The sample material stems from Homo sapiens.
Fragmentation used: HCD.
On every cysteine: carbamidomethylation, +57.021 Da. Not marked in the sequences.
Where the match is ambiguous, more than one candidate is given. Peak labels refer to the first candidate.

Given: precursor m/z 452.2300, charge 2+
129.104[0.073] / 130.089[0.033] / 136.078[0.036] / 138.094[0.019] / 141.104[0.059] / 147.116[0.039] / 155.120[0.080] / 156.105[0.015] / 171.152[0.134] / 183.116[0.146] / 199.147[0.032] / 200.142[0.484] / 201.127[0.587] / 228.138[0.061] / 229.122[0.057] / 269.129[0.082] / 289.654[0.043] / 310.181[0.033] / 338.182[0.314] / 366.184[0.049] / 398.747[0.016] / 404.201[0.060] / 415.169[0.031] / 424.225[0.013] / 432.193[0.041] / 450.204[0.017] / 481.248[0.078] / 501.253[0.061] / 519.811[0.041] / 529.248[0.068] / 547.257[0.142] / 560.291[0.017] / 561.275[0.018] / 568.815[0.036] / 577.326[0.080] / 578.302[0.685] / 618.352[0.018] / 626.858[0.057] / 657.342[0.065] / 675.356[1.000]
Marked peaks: y1 +K (147.116), y2 +Y (310.181), y3 +N (424.225), y4 +G (481.248), y5 +P (578.302), y5 2+ (289.654), y6 +P (675.356), y6 2+ (338.182), b2 +N[+0.9840]L (229.122), y1-H2O (129.104), y1-NH3 (130.089), y5-NH3 (561.275), a2 (201.127), internal PGN (269.129), internal PPGN (366.184), internal PGNY (432.193), internal PPGNY (529.248), imm(Y) (136.078)
Proposed peptides:
* N[+0.9840]LPPGNYK, probability 85%
Theoretical neutral mass: 902.4498 Da; Precursor error: -4.8 ppm; Share of listed intensity explained: 66%; Source protein: Fibroblast growth factor 1 (FGF1, P05230); Neutral mass: 902.445 Da